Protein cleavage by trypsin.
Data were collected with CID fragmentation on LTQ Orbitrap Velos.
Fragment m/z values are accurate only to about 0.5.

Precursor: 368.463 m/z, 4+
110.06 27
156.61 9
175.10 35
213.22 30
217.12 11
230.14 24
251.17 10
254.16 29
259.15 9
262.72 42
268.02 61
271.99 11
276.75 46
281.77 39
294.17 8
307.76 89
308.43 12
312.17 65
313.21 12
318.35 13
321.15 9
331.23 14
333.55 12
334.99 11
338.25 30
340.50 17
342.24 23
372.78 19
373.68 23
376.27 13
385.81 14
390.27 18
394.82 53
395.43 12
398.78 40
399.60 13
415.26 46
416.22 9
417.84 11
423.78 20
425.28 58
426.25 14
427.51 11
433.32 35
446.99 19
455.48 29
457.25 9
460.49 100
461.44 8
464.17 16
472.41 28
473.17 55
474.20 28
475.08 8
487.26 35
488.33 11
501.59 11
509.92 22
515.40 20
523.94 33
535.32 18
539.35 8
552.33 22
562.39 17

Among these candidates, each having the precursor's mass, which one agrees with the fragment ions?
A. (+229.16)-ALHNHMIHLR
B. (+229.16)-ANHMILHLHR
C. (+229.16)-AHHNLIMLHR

(+229.16)-ANHMILHLHR, choice B. Match counts for b and y ions: 12 for A, 18 for B and 10 for C.

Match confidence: 99%
Peak identities:
175.10	y1
312.17	y2
425.28	y3
562.39	y4
338.25	y5²⁺
394.82	y6²⁺
460.49	y7²⁺
415.26	b2
552.33	b3
276.75	b3²⁺
398.78	b5²⁺
455.48	b6²⁺
523.94	b7²⁺
110.06	imm. H
416.22	b2 M+1
426.25	y3 M+1